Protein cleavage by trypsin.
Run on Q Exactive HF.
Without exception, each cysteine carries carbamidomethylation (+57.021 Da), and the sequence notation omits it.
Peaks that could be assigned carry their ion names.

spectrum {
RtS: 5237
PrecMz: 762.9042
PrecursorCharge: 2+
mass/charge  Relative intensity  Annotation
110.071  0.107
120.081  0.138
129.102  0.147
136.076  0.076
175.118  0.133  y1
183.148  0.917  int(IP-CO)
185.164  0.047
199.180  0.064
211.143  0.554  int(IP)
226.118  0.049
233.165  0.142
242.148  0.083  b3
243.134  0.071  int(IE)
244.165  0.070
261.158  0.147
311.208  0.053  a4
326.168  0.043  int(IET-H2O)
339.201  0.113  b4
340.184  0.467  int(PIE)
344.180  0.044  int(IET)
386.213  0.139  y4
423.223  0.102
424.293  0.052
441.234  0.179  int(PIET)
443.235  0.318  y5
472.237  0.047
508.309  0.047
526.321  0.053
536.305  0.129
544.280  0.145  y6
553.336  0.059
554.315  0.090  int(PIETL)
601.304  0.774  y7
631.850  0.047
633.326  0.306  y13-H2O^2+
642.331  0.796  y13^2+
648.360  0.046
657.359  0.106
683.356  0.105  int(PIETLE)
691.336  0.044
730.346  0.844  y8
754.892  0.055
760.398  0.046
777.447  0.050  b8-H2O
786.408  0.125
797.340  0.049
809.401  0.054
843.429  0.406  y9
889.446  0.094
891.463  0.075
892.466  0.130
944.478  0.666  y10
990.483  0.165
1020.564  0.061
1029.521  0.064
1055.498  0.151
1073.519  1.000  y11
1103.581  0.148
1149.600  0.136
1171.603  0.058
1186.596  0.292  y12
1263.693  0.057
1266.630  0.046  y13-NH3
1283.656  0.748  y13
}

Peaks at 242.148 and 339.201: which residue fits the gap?
The interval measures 97.053 and matches proline (P), residue mass 97.053.

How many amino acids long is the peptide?
Number of residues: 16.

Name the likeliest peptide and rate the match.
AGIPIETLEGTGPGGR - 99%

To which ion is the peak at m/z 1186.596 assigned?
The ion observed at m/z 1186.596 is y12. It represents the last 12 residues (IETLEGTGPGGR), charge 1+.

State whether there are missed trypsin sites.
The peptide contains none.